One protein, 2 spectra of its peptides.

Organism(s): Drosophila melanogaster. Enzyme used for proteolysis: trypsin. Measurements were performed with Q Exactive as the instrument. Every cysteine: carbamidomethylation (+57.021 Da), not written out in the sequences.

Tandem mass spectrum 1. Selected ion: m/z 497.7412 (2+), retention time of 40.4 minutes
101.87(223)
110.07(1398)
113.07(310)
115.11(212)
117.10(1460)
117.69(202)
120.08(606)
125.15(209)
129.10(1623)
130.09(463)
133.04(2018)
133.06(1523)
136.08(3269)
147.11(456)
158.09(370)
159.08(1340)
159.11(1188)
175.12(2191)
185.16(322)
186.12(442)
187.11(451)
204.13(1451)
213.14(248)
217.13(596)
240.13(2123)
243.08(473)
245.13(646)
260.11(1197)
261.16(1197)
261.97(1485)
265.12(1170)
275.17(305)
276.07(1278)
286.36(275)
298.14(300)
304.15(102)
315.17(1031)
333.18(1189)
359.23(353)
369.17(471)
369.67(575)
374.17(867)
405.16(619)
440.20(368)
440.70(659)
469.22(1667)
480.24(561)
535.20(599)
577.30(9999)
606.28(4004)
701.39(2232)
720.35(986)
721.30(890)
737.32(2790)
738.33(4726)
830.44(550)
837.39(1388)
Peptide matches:
* ASVCPFEGK (prob. 90%)
Assignments:
101.87(223) ?
110.07(1398) ?
113.07(310) ?
115.11(212) ?
117.10(1460) ?
117.69(202) ?
120.08(606) imm. F
125.15(209) ?
129.10(1623) y1-H2O
130.09(463) y1-NH3
133.04(2018) imm. C(cam)
133.06(1523) ?
136.08(3269) ?
147.11(456) y1
158.09(370) ?
159.08(1340) b2
159.11(1188) ?
175.12(2191) ?
185.16(322) ?
186.12(442) y2-H2O
187.11(451) y2-NH3
204.13(1451) y2
213.14(248) ?
217.13(596) ?
240.13(2123) b3-H2O
243.08(473) ?
245.13(646) ?
260.11(1197) ?
261.16(1197) ?
261.97(1485) ?
265.12(1170) ?
275.17(305) ?
276.07(1278) ?
286.36(275) ?
298.14(300) ?
304.15(102) ?
315.17(1031) y3-H2O
333.18(1189) y3
359.23(353) ?
369.17(471) y6(2+)
369.67(575) ?
374.17(867) internal PFE
405.16(619) internal CPF
440.20(368) ?
440.70(659) ?
469.22(1667) ?
480.24(561) y4
535.20(599) ?
577.30(9999) y5
606.28(4004) ?
701.39(2232) ?
720.35(986) ?
721.30(890) ?
737.32(2790) y6
738.33(4726) ?
830.44(550) ?
837.39(1388) ?

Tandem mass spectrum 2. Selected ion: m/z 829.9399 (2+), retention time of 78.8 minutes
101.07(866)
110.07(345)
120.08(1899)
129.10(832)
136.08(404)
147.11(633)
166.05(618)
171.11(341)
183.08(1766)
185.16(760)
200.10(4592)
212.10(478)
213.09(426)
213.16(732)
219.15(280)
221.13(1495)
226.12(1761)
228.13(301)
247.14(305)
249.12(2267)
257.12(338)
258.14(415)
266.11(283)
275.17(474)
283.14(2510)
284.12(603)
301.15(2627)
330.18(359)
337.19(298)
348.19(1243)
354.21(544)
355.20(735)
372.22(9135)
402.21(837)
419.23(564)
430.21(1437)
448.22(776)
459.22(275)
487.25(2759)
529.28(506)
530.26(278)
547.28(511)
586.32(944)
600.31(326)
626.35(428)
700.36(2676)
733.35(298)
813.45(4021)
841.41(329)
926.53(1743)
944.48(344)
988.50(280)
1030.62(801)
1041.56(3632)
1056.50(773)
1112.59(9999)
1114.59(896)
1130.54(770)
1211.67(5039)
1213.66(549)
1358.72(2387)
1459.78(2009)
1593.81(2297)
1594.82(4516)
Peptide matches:
* AQTFVADILNVDPQK (prob. 99%)
Assignments:
101.07(866) imm. Q
110.07(345) ?
120.08(1899) imm. F
129.10(832) y1-H2O
136.08(404) ?
147.11(633) y1
166.05(618) ?
171.11(341) internal VA
183.08(1766) b2-NH3
185.16(760) ?
200.10(4592) b2
212.10(478) ?
213.09(426) internal DP
213.16(732) ?
219.15(280) internal FV-CO
221.13(1495) internal TF-CO
226.12(1761) internal PQ
228.13(301) internal LN
247.14(305) internal FV
249.12(2267) internal TF
257.12(338) ?
258.14(415) y2-NH3
266.11(283) ?
275.17(474) y2
283.14(2510) b3-H2O
284.12(603) b3-NH3
301.15(2627) b3
330.18(359) internal TFV-H2O
337.19(298) ?
348.19(1243) internal TFV
354.21(544) y3-H2O
355.20(735) ?
372.22(9135) y3
402.21(837) ?
419.23(564) internal TFVA
430.21(1437) b4-H2O
448.22(776) b4
459.22(275) ?
487.25(2759) y4
529.28(506) b5-H2O
530.26(278) b5-NH3
547.28(511) ?
586.32(944) y5
600.31(326) b6-H2O
626.35(428) ?
700.36(2676) y6
733.35(298) b7
813.45(4021) y7
841.41(329) ?
926.53(1743) y8
944.48(344) ?
988.50(280) ?
1030.62(801) ?
1041.56(3632) y9
1056.50(773) ?
1112.59(9999) y10
1114.59(896) ?
1130.54(770) ?
1211.67(5039) y11
1213.66(549) ?
1358.72(2387) y12
1459.78(2009) y13
1593.81(2297) ?
1594.82(4516) ?

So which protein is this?
Malate dehydrogenase (Mdh2b, Q8T412).

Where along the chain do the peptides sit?
ASVCPFEGK (78-86), AQTFVADILNVDPQK (180-194).

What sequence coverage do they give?
Covered: 24 of 347 residues = 7%.